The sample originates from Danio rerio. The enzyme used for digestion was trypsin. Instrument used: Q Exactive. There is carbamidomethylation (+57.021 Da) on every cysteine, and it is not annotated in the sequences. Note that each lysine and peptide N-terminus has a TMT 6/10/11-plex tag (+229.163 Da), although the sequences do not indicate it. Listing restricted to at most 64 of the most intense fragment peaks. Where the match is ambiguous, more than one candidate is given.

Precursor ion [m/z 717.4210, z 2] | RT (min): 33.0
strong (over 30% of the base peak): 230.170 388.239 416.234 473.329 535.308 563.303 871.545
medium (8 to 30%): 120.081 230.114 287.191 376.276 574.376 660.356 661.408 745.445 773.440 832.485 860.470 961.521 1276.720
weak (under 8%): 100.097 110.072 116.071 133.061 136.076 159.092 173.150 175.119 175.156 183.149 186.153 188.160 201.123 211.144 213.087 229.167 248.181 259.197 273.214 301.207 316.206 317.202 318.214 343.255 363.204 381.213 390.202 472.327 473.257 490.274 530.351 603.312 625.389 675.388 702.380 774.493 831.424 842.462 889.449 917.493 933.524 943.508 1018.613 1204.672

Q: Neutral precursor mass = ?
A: The value is 1432.827 Da, the product of (m/z − 1.00728) and 2.

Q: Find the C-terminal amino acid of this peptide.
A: Lysine, written K.

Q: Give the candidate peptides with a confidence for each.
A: GEFPLSTPK (confidence 99%)

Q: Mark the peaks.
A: 120.081: immonium F | 183.149: PL-CO internal | 201.123: LS internal | 211.144: PL internal | 230.170: cleaved tag | 259.197: a1 | 287.191: b1 | 376.276: y1 | 388.239: a2 | 416.234: b2 | 473.329: y2 | 535.308: a3 | 563.303: b3 | 574.376: y3 | 660.356: b4 | 661.408: y4 | 745.445: a5 | 773.440: b5 | 774.493: y5 | 842.462: b6-H2O | 860.470: b6 | 871.545: y6 | 933.524: a7 | 943.508: b7-H2O | 961.521: b7 | 1018.613: y7

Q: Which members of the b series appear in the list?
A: b1, b2, b3, b4, b5, b6 and b7.

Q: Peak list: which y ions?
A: y1, y2, y3, y4, y5, y6 and y7.

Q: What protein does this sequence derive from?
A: Stathmin (stmn1b, Q568Q7), residues 35 to 43.